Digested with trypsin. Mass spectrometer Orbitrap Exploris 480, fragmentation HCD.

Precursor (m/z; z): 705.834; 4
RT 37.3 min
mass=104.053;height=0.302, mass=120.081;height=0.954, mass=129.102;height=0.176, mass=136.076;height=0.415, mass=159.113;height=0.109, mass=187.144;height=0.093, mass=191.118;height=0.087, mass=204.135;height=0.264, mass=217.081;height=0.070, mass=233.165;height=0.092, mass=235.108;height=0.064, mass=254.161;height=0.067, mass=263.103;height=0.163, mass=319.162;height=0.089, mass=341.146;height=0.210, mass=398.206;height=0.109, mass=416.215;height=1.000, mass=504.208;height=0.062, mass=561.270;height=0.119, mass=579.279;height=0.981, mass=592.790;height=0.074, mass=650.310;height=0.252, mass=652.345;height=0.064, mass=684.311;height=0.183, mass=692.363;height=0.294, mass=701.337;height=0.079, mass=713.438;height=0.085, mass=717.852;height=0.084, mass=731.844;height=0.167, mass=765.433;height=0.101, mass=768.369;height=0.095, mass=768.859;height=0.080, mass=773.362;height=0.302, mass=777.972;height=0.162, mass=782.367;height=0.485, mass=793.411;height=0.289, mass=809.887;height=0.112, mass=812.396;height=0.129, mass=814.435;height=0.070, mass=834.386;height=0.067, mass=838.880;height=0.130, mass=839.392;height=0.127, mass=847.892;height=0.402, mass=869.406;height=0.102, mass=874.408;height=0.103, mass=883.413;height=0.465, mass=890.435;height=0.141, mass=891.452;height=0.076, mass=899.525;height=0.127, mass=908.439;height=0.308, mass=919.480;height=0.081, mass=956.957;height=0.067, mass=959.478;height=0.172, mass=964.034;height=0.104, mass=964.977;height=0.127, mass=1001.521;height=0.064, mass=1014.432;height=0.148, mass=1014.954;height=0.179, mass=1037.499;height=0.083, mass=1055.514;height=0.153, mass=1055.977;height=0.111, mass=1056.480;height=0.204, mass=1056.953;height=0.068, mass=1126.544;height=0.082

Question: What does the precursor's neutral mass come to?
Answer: Take the m/z, subtract 1.00728, multiply what remains by 4, and you get 2819.307 Da.

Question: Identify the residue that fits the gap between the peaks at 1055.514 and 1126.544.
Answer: The gap equals 71.030 and corresponds to alanine (A), which has a residue mass of 71.037.

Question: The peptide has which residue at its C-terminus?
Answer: K, lysine.

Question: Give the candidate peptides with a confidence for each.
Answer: RPEWDKFPGADYTMAFDTIYPDGK [high, 99%]

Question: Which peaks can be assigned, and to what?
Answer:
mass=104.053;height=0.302 immonium M, mass=120.081;height=0.954 immonium F, mass=129.102;height=0.176 y1-18, mass=136.076;height=0.415 immonium Y, mass=159.113;height=0.109 ?, mass=187.144;height=0.093 ?, mass=191.118;height=0.087 ?, mass=204.135;height=0.264 y2, mass=217.081;height=0.070 int DT, mass=233.165;height=0.092 ?, mass=235.108;height=0.064 int FD-28, mass=254.161;height=0.067 b2, mass=263.103;height=0.163 int FD, mass=319.162;height=0.089 y3, mass=341.146;height=0.210 int PGAD, mass=398.206;height=0.109 y4-18, mass=416.215;height=1.000 y4, mass=504.208;height=0.062 int PGADY, mass=561.270;height=0.119 y5-18, mass=579.279;height=0.981 y5, mass=592.790;height=0.074 ?, mass=650.310;height=0.252 b11^2+, mass=652.345;height=0.064 ?, mass=684.311;height=0.183 b5, mass=692.363;height=0.294 y6, mass=701.337;height=0.079 ?, mass=713.438;height=0.085 ?, mass=717.852;height=0.084 ?, mass=731.844;height=0.167 b12^2+, mass=765.433;height=0.101 ?, mass=768.369;height=0.095 ?, mass=768.859;height=0.080 ?, mass=773.362;height=0.302 b13-18^2+, mass=777.972;height=0.162 ?, mass=782.367;height=0.485 b13^2+, mass=793.411;height=0.289 y7, mass=809.887;height=0.112 ?, mass=812.396;height=0.129 ?, mass=814.435;height=0.070 ?, mass=834.386;height=0.067 ?, mass=838.880;height=0.130 b14-18^2+, mass=839.392;height=0.127 ?, mass=847.892;height=0.402 b14^2+, mass=869.406;height=0.102 ?, mass=874.408;height=0.103 b15-18^2+, mass=883.413;height=0.465 b15^2+, mass=890.435;height=0.141 y8-18, mass=891.452;height=0.076 ?, mass=899.525;height=0.127 ?, mass=908.439;height=0.308 y8, mass=919.480;height=0.081 ?, mass=956.957;height=0.067 ?, mass=959.478;height=0.172 b7, mass=964.034;height=0.104 ?, mass=964.977;height=0.127 ?, mass=1001.521;height=0.064 ?, mass=1014.432;height=0.148 ?, mass=1014.954;height=0.179 ?, mass=1037.499;height=0.083 y9-18, mass=1055.514;height=0.153 y9, mass=1055.977;height=0.111 b18-18^2+, mass=1056.480;height=0.204 b18-18^2+ 13C, mass=1056.953;height=0.068 ?, mass=1126.544;height=0.082 y10

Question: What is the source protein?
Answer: Proline--tRNA ligase (proS, Q6LZD3, Methanococcus maripaludis), residues 190 to 213.

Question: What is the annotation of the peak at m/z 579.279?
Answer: The peak at m/z 579.279 comes from y5, that is, the last 5 residues (YPDGK), charge 1+.

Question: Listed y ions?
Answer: y2, y3, y4, y5, y6, y7, y8, y9 and y10.